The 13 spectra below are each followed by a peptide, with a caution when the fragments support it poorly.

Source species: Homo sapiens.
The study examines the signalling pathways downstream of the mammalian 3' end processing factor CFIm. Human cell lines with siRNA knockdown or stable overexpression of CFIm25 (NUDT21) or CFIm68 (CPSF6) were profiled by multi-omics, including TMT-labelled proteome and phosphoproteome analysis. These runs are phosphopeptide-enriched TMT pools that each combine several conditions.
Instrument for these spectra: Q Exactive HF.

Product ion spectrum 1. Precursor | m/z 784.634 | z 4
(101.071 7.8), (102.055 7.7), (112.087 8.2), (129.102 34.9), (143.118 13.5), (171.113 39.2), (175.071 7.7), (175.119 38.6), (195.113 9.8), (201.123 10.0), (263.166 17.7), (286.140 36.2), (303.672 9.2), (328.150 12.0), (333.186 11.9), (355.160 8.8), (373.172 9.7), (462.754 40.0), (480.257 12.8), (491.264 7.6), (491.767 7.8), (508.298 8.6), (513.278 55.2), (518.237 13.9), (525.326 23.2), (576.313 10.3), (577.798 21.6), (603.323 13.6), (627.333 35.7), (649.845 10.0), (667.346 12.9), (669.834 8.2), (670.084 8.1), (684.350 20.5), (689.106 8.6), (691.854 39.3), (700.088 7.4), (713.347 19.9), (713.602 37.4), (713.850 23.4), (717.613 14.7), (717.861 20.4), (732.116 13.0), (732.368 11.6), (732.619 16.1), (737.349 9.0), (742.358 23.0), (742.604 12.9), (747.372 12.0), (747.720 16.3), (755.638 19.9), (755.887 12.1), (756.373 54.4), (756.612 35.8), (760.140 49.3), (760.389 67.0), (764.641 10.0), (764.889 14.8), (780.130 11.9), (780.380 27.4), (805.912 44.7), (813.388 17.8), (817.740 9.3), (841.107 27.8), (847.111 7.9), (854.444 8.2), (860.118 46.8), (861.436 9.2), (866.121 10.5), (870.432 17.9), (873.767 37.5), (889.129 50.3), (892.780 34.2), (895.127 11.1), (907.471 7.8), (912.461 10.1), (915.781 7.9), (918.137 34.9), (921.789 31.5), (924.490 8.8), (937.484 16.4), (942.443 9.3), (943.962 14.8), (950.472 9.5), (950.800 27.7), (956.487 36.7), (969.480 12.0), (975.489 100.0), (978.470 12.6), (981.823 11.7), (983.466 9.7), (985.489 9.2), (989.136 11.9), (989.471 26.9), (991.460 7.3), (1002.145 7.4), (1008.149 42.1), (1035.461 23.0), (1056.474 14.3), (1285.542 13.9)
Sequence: LGDSSGPALKRS(+79.97)FEVEEVETPNSTPPRR [about even, 55%] or LGDSS(+79.97)GPALKRSFEVEEVETPNSTPPRR [less likely, 35%] or LGDS(+79.97)SGPALKRSFEVEEVETPNSTPPRR [less likely, 5%]
Too few site-determining ions to place the modification firmly.
Annotated peaks (top candidate): imm. E 102.055, imm. R-NH3 112.087, a2 143.118, b2 171.113, internal SS 175.071, y1 175.119, internal PP 195.113, y4++ 263.166, b3 286.140, internal ETP 328.150, b4-H2O 355.160, b4 373.172, y8++ 462.754, y4-NH3 508.298, y9++ 513.278, y4 525.326, b12-H3PO4++ 576.313, y10++ 577.798, y11++ 627.333, b13-H3PO4++ 649.845, y12++ 691.854, y25++++ 713.347, y25++++ isotope 713.602, y25++++ 2nd isotope 713.850, y18+++ 737.349, y13-H2O++ 747.372, y13++ 756.373, p-H3PO4++++ 760.140, p-H3PO4++++ isotope 760.389, p-H2O++++ 780.130, p-NH3++++ 780.380, y14++ 805.912, y20+++ 817.740, y15-H2O++ 861.436, y15++ 870.432, y22+++ 873.767, y23+++ 892.780, y8-NH3 907.471, y24+++ 921.789, y8 924.490, y16++ 943.962, y25+++ 950.800, y17-H3PO4++ 978.470, y26+++ 989.136, y26+++ isotope 989.471, b18++ 991.460, y27+++ 1008.149

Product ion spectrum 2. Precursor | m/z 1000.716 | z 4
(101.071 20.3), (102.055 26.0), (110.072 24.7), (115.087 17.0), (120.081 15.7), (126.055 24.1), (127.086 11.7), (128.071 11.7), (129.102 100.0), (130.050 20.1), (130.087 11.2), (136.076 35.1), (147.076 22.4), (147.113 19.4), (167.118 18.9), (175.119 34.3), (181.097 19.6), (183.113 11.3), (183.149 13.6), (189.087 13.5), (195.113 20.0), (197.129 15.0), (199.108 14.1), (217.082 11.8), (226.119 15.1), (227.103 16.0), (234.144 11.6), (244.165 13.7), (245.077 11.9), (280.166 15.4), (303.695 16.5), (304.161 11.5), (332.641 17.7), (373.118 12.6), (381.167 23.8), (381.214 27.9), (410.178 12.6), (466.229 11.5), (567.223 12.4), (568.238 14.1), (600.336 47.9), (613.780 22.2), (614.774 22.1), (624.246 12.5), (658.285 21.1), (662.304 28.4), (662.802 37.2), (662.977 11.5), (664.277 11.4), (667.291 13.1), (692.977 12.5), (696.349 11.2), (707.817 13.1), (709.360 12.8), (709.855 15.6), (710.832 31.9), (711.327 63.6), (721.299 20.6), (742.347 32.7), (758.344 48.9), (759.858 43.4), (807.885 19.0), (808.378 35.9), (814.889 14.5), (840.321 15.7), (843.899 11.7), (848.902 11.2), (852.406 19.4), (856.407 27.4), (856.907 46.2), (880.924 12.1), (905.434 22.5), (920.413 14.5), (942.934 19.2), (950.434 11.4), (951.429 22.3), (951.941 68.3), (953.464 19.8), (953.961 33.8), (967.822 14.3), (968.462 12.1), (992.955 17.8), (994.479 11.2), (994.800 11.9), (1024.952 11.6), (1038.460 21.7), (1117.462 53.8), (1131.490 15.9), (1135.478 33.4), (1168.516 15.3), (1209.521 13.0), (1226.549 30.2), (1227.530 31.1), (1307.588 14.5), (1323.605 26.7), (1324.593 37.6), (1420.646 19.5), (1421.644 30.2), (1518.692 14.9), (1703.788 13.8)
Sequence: no reliable match

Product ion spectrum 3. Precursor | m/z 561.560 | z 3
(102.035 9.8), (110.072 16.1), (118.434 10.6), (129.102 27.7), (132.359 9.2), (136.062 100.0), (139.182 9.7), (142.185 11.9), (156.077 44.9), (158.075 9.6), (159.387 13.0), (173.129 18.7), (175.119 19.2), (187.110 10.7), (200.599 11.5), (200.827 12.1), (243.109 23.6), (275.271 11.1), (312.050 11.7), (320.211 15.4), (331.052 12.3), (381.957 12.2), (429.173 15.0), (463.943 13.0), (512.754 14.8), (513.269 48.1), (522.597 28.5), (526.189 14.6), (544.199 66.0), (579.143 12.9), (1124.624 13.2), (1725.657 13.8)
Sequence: no confident match

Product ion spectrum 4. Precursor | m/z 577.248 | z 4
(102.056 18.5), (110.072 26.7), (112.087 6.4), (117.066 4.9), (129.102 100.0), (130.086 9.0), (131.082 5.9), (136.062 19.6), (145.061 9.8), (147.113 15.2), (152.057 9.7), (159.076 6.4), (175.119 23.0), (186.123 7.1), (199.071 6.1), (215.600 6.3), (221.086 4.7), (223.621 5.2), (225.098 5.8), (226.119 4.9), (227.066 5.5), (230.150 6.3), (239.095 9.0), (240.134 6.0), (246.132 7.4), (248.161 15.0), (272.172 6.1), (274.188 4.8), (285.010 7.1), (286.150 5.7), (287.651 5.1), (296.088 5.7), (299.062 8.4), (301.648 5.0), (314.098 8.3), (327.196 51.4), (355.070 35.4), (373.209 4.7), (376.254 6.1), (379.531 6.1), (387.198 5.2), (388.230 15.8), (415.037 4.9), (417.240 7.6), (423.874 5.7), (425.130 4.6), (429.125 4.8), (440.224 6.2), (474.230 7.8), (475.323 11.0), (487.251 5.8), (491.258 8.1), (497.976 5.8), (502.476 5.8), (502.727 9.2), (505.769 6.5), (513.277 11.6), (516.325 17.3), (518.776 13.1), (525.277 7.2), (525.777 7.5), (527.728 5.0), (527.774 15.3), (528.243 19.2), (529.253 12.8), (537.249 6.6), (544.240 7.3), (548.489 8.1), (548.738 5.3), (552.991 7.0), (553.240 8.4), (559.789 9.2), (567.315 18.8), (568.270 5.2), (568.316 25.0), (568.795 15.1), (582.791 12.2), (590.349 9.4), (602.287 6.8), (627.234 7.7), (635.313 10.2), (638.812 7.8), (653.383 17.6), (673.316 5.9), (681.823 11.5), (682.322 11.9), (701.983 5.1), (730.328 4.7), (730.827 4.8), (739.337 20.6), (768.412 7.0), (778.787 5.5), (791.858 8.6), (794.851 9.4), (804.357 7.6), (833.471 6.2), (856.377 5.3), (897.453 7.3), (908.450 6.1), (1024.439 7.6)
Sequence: SGKNSQEDS(+79.97)EDSEDKDVKTK [almost certain, 98%]
Modifications: phosphorylation on S9
Monoisotopic mass: 2304.9595 Da
Residues whose order the peaks leave open: S1-G2, K3-N4, E7-E10, S12-E13, D14-K15
Annotated peaks: imm. E 102.056, a2 117.066, y1-H2O 129.102, y1-NH3 130.086, b2 145.061, y1 147.113, y2-H2O 230.150, y2 248.161, b6++ 301.648, y3 376.254, b4 387.198, y7++ 417.240, b5 474.230, y4 475.323, y9++ 525.277, y9++ isotope 525.777, y10++ 582.791, y5 590.349, b6 602.287, y12-H3PO4++ 681.823, y12-H3PO4++ isotope 682.322, y13-H3PO4++ 739.337, y7 833.471

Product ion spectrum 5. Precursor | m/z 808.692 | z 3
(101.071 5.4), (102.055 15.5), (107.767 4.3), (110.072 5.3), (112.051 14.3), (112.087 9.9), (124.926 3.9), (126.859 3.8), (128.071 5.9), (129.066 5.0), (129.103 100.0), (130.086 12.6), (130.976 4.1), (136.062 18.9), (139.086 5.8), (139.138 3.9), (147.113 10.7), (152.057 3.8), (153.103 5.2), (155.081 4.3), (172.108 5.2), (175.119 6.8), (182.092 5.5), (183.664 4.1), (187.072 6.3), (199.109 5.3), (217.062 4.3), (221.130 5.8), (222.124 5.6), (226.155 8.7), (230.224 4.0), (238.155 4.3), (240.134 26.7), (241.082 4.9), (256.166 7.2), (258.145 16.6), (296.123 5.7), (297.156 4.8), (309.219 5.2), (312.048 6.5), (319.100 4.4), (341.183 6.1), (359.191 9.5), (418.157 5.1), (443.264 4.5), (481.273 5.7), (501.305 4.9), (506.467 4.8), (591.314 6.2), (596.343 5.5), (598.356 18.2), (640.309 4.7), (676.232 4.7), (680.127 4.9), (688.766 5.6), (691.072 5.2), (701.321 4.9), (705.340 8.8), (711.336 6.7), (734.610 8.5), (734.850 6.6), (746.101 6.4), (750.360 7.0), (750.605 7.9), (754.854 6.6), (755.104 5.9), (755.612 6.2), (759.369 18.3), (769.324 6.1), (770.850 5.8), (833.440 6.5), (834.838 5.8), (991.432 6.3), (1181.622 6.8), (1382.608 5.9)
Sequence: unidentified

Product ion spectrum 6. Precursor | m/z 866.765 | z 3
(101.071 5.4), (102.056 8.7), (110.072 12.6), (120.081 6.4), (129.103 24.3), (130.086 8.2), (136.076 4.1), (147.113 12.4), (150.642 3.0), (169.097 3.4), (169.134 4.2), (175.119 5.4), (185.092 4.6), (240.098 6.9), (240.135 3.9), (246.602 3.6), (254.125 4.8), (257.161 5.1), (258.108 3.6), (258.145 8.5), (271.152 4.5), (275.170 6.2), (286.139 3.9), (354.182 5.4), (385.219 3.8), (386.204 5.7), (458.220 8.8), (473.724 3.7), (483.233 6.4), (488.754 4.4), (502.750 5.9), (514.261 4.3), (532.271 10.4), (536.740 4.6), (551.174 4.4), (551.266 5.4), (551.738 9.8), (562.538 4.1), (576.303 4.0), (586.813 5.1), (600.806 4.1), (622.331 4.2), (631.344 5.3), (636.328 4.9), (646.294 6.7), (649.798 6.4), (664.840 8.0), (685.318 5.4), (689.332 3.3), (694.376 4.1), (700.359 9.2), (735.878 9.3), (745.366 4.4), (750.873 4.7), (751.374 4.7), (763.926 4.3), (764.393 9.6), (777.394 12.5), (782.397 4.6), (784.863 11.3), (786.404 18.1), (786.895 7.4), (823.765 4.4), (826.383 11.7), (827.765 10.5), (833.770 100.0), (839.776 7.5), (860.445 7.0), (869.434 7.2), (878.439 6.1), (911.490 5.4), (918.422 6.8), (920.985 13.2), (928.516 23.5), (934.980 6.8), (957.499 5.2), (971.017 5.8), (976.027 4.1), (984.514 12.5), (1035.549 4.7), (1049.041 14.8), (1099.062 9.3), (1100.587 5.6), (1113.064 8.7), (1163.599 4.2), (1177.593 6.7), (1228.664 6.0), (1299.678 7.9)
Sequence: unknown

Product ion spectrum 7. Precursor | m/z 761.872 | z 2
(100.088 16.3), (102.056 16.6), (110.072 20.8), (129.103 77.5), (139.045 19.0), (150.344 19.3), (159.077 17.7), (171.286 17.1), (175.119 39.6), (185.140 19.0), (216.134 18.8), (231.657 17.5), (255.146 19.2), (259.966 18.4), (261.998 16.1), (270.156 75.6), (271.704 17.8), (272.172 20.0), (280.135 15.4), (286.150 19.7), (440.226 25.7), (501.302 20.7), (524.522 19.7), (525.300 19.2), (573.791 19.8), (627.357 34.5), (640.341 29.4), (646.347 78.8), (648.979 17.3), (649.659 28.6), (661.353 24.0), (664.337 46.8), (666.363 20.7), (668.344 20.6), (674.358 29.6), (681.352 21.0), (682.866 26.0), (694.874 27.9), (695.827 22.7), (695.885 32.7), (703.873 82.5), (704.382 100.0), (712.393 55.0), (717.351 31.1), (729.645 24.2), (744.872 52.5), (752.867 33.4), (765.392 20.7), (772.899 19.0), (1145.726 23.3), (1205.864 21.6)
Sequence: unassigned

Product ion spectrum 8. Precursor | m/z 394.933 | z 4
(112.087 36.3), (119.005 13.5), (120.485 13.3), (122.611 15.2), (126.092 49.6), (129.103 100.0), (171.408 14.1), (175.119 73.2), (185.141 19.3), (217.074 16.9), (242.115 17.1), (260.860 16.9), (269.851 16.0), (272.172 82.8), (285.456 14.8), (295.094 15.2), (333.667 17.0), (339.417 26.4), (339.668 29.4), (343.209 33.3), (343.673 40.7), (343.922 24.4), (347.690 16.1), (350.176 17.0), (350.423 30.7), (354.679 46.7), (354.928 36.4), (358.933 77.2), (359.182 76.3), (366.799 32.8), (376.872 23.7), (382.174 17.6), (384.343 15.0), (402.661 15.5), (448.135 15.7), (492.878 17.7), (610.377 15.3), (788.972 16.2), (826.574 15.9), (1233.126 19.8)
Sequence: no peptide assigned

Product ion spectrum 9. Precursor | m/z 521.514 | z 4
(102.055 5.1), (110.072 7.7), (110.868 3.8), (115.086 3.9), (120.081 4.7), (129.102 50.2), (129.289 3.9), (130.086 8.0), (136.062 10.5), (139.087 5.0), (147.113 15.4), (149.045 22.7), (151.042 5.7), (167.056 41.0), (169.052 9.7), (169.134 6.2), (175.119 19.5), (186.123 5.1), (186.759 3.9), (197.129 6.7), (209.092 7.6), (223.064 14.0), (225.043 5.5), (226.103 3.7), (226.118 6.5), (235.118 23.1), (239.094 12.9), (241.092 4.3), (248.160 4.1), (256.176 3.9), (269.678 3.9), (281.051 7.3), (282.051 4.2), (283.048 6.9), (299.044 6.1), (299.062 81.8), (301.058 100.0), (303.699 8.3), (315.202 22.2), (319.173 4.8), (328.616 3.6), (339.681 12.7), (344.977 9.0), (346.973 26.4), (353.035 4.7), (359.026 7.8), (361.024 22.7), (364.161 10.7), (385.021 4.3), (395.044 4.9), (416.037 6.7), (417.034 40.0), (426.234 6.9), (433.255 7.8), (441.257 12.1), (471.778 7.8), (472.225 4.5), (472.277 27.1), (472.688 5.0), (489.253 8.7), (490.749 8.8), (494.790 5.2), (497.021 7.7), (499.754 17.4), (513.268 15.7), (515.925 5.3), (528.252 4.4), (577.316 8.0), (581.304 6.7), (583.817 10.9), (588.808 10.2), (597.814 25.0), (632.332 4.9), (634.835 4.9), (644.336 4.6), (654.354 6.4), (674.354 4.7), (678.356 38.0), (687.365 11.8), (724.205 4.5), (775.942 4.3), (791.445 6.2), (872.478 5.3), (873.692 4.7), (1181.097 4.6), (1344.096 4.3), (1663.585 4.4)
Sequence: VRANSKSEGS(+79.97)PVLPHEPAK [about even, 55%] or VRANS(+79.97)KSEGSPVLPHEPAK [less likely, 30%] or VRANSKS(+79.97)EGSPVLPHEPAK [less likely, 15%]
Too few site-determining ions to place the modification firmly.
Annotated peaks (top candidate): imm. E 102.055, imm. H 110.072, y1-H2O 129.102, y1-NH3 130.086, y1 147.113, b2 256.176, y3 315.202, y6++ 339.681, y4-H2O 426.234, b4 441.257, p-H3PO4++++ 497.021, b10-H3PO4++ 499.754, y5 581.304, b12-H3PO4++ 597.814, b13-H3PO4++ 654.354, y6 678.356, y7 791.445

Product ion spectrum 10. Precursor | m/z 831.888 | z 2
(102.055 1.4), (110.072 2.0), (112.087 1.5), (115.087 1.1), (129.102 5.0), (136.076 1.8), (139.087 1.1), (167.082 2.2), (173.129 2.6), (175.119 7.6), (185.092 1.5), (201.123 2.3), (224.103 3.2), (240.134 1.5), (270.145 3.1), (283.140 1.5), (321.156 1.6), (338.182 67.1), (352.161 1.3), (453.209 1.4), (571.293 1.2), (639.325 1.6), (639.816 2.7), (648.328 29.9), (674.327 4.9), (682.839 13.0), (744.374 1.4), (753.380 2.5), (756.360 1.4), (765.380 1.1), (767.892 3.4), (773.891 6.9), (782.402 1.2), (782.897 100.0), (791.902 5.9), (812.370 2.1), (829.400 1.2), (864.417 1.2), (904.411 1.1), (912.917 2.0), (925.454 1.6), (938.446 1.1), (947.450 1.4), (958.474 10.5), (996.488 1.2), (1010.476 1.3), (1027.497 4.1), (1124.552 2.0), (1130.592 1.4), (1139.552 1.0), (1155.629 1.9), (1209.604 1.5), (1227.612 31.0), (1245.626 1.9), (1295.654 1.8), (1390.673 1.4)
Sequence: SLS(+79.97)PGGAALGYRDYR [almost certain, 99%]
Modifications: phosphorylation on S3
Monoisotopic mass: 1661.7563 Da
Residues whose order the peaks leave open: S1-L2, P4-G5, G6-L9, G10-R12
Annotated peaks: imm. R-NH3 112.087, imm. Y 136.076, a2 173.129, y1 175.119, b2 201.123, b3-H3PO4 270.145, internal PGGA 283.140, y2-NH3 321.156, y2 338.182, y3 453.209, y10++ 571.293, y12-H2O++ 639.325, y12-NH3++ 639.816, y12++ 648.328, y13-H3PO4++ 682.839, p-H3PO4++ 782.897, y6-NH3 812.370, y6 829.400, y7-NH3 925.454, y8-NH3 996.488, y10-NH3 1124.552, b13-H3PO4 1227.612, y12 1295.654, b14-H3PO4 1390.673

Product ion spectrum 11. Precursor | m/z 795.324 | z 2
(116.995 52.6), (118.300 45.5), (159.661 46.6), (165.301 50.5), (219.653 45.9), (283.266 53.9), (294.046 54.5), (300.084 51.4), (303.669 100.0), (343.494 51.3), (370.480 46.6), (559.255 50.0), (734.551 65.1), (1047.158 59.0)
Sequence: unknown

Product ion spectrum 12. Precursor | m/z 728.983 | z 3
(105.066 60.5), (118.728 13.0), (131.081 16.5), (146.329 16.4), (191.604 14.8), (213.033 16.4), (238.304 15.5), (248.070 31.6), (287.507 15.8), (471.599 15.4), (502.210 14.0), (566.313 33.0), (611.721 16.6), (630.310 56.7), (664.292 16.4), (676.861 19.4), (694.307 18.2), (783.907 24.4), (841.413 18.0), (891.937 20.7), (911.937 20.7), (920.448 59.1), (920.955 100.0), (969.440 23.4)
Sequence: not identified

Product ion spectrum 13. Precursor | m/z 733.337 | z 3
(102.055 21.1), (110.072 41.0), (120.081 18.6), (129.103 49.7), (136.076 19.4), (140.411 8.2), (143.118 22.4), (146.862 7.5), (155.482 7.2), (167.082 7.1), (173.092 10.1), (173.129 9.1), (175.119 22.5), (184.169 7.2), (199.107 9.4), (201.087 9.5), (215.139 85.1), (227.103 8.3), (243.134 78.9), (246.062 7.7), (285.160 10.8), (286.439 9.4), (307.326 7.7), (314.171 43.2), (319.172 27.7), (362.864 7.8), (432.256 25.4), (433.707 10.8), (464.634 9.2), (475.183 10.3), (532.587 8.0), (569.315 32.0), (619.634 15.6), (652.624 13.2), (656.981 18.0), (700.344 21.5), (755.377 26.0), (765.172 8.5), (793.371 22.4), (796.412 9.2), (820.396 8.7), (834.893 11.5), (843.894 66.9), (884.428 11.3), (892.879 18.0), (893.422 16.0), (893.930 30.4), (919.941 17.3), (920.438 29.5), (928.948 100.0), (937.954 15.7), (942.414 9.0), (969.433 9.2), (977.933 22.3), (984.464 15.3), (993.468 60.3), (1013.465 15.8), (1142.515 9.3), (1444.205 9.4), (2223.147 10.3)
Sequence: unknown